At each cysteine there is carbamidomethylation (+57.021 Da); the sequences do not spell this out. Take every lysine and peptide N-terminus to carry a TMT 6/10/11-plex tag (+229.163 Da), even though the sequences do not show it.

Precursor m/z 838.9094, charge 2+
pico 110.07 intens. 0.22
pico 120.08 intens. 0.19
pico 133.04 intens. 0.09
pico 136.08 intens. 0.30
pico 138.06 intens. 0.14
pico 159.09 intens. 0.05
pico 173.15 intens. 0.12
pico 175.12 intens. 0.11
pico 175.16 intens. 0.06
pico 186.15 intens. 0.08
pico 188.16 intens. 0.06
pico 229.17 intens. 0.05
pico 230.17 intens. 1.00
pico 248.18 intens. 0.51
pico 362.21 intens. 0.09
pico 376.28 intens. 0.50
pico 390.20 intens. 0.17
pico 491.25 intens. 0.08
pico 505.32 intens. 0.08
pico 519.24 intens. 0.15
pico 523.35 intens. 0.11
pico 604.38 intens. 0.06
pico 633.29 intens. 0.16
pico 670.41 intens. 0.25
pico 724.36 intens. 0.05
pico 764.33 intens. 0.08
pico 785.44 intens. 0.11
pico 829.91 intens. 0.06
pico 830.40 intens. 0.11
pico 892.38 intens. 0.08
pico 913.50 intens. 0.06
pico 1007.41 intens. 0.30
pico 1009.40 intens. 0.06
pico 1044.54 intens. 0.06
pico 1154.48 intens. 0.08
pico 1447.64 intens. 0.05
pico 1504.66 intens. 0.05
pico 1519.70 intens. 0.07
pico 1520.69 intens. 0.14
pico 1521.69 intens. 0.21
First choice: CENMQDFFK
How sure: 99%
Also possible: none close
PTMs: only the fixed ones
Precursor error: -3.7 ppm
Intensity explained: 60%
Bond coverage: 8 of 8
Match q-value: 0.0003
Precursor neutral mass: 1675.804 Da
Order taken from the database: none
Labelled peaks: 230.17 tag ion; 376.28 y1; 1007.41 b6; 670.41 y3; 120.08 Imm-F; 390.20 b1; 633.29 b3; 519.24 b2; 523.35 y2; 830.40 prec-NH3^2; 785.44 y4; 362.21 a1; 133.04 Imm-C(cam); 764.33 b4; 1154.48 b7; 491.25 a2; 892.38 b5; 1044.54 y6; 913.50 y5; 829.91 prec-H2O^2

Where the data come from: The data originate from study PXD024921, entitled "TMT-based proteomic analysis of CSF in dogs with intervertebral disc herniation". organism=Canis lupus familiaris. The digest was prepared with trypsin. The instrument in this experiment was Q Exactive Plus.